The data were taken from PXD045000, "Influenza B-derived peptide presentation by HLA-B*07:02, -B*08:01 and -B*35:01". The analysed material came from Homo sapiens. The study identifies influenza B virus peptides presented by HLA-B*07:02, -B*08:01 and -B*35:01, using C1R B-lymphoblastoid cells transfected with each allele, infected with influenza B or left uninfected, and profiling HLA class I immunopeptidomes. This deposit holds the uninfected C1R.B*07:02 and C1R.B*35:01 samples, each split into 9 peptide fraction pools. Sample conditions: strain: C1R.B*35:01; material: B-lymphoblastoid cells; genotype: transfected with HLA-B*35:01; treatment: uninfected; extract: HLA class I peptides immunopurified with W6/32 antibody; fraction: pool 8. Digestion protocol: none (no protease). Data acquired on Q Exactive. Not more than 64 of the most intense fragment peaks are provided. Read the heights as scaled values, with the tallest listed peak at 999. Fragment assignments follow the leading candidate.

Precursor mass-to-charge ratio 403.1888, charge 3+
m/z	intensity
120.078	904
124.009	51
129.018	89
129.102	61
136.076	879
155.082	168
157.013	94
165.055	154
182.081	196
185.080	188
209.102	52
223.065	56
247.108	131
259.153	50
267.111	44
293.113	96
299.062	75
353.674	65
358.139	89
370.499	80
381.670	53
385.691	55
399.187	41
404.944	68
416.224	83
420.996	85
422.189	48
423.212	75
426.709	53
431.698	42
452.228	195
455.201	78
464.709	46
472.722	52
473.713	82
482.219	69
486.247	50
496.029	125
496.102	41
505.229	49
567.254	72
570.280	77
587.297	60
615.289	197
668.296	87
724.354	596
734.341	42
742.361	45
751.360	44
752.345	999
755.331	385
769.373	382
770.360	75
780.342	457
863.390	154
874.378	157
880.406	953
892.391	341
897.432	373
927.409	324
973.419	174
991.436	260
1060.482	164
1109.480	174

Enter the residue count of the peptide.
Number of residues: 10.

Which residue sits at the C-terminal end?
It is tyrosine (Y).

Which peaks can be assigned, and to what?
ion	m/z
y1 +Y	182.081
y3 +NR	452.228
y4 +D	567.254
y5 +T	668.296
y6 +S	755.331
y7 +H	892.391
y8²⁺ +A	482.219
y9 +P	1060.482
y7-H2O	874.378
b9-NH3²⁺	505.229
Y immonium	136.076

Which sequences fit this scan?
FPAHSTDNRY, probability 99%

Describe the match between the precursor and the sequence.
The expected m/z is 403.1879, making the error +2.3 ppm.

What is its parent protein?
Anaphase-promoting complex subunit 1 (ANAPC1, Q9H1A4), residues 1592 to 1601.

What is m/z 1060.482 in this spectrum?
The signal at m/z 1060.482 corresponds to y9, namely the last 9 residues (PAHSTDNRY), charge 1+.

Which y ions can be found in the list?
y1, y3, y4, y5, y6, y7, y8 and y9.